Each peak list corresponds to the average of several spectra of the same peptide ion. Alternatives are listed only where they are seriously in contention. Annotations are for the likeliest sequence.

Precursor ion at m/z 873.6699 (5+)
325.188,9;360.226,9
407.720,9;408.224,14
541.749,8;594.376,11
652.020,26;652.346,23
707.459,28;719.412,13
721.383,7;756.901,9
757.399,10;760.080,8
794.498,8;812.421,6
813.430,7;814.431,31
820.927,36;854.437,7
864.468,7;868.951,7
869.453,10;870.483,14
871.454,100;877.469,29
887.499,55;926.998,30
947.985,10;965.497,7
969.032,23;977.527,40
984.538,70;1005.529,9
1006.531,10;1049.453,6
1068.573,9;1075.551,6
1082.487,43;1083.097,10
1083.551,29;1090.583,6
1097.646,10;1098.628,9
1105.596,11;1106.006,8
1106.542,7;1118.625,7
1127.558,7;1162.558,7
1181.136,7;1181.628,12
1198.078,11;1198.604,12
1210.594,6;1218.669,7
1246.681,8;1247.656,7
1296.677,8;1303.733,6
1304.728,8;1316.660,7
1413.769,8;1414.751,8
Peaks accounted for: 360.226 -> y3+; 814.431 -> y7+; 407.720 -> y7++; 871.454 -> y8+; 984.538 -> y9+; 1413.769 -> y13+; 594.376 -> b6+; 707.459 -> b7+; 794.498 -> b8+; 721.383 -> b14++; 756.901 -> b15++; 820.927 -> b16++; 877.469 -> b17++; 926.998 -> b18++; 977.527 -> b19++; 652.020 -> b19+++; 760.080 -> b22+++; 1246.681 -> b24++; 854.437 -> y8-NH3+; 1247.656 -> y23-H2O++; 812.421 -> b16-NH3++; 868.951 -> b17-NH3++; 1181.136 -> b23-H2O++; 325.188 -> internal-PNI; 652.346 -> b19+++ 13C; 757.399 -> b15++ 13C; 869.453 -> b17-NH3++ 13C; 1181.628 -> b23-H2O++ 13C; 1414.751 -> y13+ 13C
Call: AGRPVLISTGDKDMAQLVTPNITLINTMTNTILGPEEVVNK
ID confidence: 90%
Modified residues: none; Chemical formula: C189H323N51O62S2; Calculated mass: 4363.3131 Da; Matched intensity: 58%; Residues the ladder does not order: A1-L6, T9-M14, P20-I22, T23-L24, I25-M28, T29-I32, P35-V38, V39-K41

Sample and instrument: The sample was obtained from Escherichia coli. Fragmentation type: HCD.